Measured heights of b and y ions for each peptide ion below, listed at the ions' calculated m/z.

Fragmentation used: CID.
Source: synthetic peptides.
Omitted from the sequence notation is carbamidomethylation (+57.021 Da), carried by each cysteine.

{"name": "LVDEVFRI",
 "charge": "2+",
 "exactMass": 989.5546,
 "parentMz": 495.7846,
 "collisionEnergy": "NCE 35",
 "ions": [[213.160, 25, "b2"], [288.203, 5, "y2"], [328.187, 7, "b3"], [332.195, 1, "y5^2+"], [389.708, 2, "y6^2+"], [430.237, 41, "b7^2+"], [435.271, 25, "y3"], [439.243, 6, "y7^2+"], [457.229, 8, "b4"], [534.340, 13, "y4"], [556.298, 12, "b5"], [663.382, 9, "y5"], [703.366, 3, "b6"], [778.409, 100, "y6"], [859.467, 9, "b7"], [877.478, 5, "y7"]]}

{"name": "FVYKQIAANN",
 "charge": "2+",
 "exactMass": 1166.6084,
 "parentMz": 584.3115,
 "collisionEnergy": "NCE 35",
 "ions": [[247.104, 44, "y2"], [318.141, 23, "y3"], [389.178, 41, "y4"], [390.226, 4, "b6^2+"], [410.207, 16, "b3"], [425.745, 4, "b7^2+"], [461.263, 20, "b8^2+"], [502.262, 22, "y5"], [510.777, 12, "y9^2+"], [518.285, 46, "b9^2+"], [538.302, 23, "b4"], [630.321, 7, "y6"], [666.361, 10, "b5"], [758.416, 10, "y7"], [779.445, 74, "b6"], [850.482, 69, "b7"], [921.479, 100, "y8"], [1035.562, 22, "b9"]]}

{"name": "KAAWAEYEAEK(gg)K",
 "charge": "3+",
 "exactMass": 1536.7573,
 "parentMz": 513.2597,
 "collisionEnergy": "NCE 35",
 "ions": [[195.129, 3, "y2^2+"], [200.139, 1, "b2"], [264.650, 4, "b5^2+"], [271.176, 4, "b3"], [295.169, 13, "y4^2+"], [329.171, 5, "b6^2+"], [359.690, 3, "y5^2+"], [389.251, 31, "y2"], [410.703, 9, "b7^2+"], [441.222, 57, "y6^2+"], [457.256, 15, "b4"], [475.224, 68, "b8^2+"], [505.743, 2, "y7^2+"], [518.293, 5, "y3"], [528.293, 18, "b5"], [541.262, 3, "y8^2+"], [575.264, 6, "b10^2+"], [589.330, 100, "y4"], [634.301, 5, "y9^2+"], [657.336, 69, "b6"], [669.820, 5, "y10^2+"], [696.333, 13, "b11^2+"], [705.338, 16, "y11^2+"], [718.373, 37, "y5"], [820.399, 28, "b7"], [881.436, 11, "y6"], [949.441, 14, "b8"], [1010.479, 1, "y7"], [1020.479, 2, "b9"], [1149.521, 3, "b10"]]}

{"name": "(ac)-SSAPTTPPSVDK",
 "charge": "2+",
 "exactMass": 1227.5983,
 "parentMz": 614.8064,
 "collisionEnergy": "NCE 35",
 "ions": [[217.082, 1, "b2"], [262.140, 4, "y2"], [288.119, 16, "b3"], [361.208, 3, "y3"], [372.200, 1, "y7^2+"], [385.172, 2, "b4"], [422.724, 3, "y8^2+"], [448.240, 1, "y4"], [471.251, 100, "y9^2+"], [486.219, 9, "b5"], [506.769, 8, "y10^2+"], [545.293, 3, "y5"], [550.285, 16, "y11^2+"], [587.267, 26, "b6"], [642.346, 71, "y6"], [684.320, 3, "b7"], [743.393, 16, "y7"], [781.373, 2, "b8"], [844.441, 5, "y8"], [868.405, 3, "b9"], [941.494, 77, "y9"], [967.473, 4, "b10"], [1082.500, 3, "b11"]]}

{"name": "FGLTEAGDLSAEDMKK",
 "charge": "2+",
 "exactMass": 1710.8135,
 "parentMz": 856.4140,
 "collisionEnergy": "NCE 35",
 "ions": [[275.208, 2, "y2"], [318.181, 4, "b3"], [406.248, 20, "y3"], [419.229, 12, "b4"], [521.275, 15, "y4"], [548.271, 4, "b5"], [582.782, 5, "y11^2+"], [619.309, 4, "b6"], [647.303, 6, "y12^2+"], [650.318, 19, "y5"], [676.330, 9, "b7"], [697.827, 26, "y13^2+"], [721.355, 32, "y6"], [754.369, 9, "y14^2+"], [782.880, 16, "y15^2+"], [783.361, 10, "b15^2+"], [791.357, 35, "b8"], [808.387, 62, "y7"], [904.441, 7, "b9"], [921.471, 50, "y8"], [991.473, 2, "b10"], [1036.498, 21, "y9"], [1062.510, 8, "b11"], [1093.519, 100, "y10"], [1164.557, 80, "y11"], [1191.553, 7, "b12"], [1293.599, 34, "y12"], [1306.580, 25, "b13"], [1394.647, 13, "y13"], [1437.620, 6, "b14"], [1507.731, 1, "y14"], [1564.752, 2, "y15"], [1565.715, 12, "b15"]]}